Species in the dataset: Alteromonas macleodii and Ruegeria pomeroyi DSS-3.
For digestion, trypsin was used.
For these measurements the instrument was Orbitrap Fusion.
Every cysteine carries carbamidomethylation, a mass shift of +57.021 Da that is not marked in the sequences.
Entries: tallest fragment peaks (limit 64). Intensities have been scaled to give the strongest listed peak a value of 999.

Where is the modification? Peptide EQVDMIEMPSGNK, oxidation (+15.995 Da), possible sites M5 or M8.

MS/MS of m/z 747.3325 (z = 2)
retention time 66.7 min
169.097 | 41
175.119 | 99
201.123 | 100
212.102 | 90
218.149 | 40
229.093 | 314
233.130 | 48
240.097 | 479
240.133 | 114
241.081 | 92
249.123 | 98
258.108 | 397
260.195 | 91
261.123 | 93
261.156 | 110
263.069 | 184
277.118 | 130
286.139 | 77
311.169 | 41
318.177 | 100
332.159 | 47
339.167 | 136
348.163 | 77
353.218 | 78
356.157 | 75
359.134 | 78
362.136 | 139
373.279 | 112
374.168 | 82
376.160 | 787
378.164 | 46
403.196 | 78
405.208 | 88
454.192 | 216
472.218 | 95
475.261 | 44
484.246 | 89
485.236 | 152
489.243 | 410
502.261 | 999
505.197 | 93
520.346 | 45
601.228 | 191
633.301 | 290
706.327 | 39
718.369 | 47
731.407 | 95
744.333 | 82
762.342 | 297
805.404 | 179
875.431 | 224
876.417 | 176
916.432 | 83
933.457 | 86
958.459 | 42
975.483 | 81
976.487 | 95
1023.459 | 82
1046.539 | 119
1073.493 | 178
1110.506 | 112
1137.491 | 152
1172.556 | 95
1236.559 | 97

M5 fits y6 at 633.301, y7 at 762.342 and y8 at 875.431; the alternative, M8, fails to. The site turns out to be M5: EQVDM(+15.99)IEMPSGNK.

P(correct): 99%
Annotation:
y2 +NK 261.156
y3 +G 318.177
y4 +S 405.208
y5 +P 502.261
y6 +M 633.301
y7 +E 762.342
y8 +I 875.431
y10 +DM(+15.99) 1137.491
y11 +V 1236.559
b2 +EQ 258.108
y5-H2O 484.246
y5-NH3 485.236
y7-H2O 744.333
y9-CH4SO 958.459
y10-CH4SO 1073.493
y11-CH4SO 1172.556
b2-H2O 240.097
b2-NH3 241.081
b3-H2O 339.167
b4-H2O 454.192
b5-H2O 601.228
int. DM(+15.99) 263.069
int. PSGN 356.157
int. VDM(+15.99) 362.136
int. DM(+15.99)IE 505.197
Further peaks fit a co-eluting peptide: FETALQSGSADAVAK, charge 2, m/z 747.87; its peaks: y2 218.149, b2 277.118, b3 378.164, y8 718.369, y9 805.404, y10 933.457, y11 1046.539